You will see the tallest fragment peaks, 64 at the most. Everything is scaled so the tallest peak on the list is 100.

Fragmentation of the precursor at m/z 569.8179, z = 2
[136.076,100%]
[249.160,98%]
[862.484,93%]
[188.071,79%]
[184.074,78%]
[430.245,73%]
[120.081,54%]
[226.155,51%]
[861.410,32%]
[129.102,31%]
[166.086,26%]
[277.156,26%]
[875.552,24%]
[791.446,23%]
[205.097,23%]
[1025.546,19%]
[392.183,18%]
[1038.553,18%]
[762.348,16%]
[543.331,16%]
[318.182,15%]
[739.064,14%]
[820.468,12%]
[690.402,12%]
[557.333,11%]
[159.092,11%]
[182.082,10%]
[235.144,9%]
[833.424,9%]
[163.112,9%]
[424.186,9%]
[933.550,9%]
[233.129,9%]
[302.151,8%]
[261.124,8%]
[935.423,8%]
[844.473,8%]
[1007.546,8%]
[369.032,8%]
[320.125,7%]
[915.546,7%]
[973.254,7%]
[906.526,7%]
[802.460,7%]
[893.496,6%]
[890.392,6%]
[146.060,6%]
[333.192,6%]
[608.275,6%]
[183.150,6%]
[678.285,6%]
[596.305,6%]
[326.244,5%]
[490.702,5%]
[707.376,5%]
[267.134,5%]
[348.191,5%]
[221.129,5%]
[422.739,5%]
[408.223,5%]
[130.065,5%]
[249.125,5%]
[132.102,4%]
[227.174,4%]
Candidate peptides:
* LYATFLPKW (99%)
Error: -0.9 ppm
Share of listed intensity explained: 53%
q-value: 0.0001
Protein match: Sterol 26-hydroxylase, mitochondrial (CYP27A1, Q02318)
Protein positions: 252-260
Organism: Homo sapiens
Precursor neutral mass: 1137.621 Da
Ion assignments: imm. F at 120.081; imm. Y at 136.076; imm. W at 159.092; y1 at 205.097; int. TF-CO at 221.129; int. PK at 226.155; int. TF at 249.125; a2 at 249.160; b2 at 277.156; y2 at 333.192; b3 at 348.191; y7-H2O++ at 422.739; y3 at 430.245; y4 at 543.331; b5 at 596.305; y5 at 690.402; y6 at 791.446; y7-H2O at 844.473; y7 at 862.484; y8-H2O at 1007.546; y8 at 1025.546

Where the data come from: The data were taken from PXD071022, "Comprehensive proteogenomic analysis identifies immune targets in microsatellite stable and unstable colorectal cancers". Sample species: Homo sapiens. There was no protease digestion in this experiment. Which instrument? Orbitrap Ascend.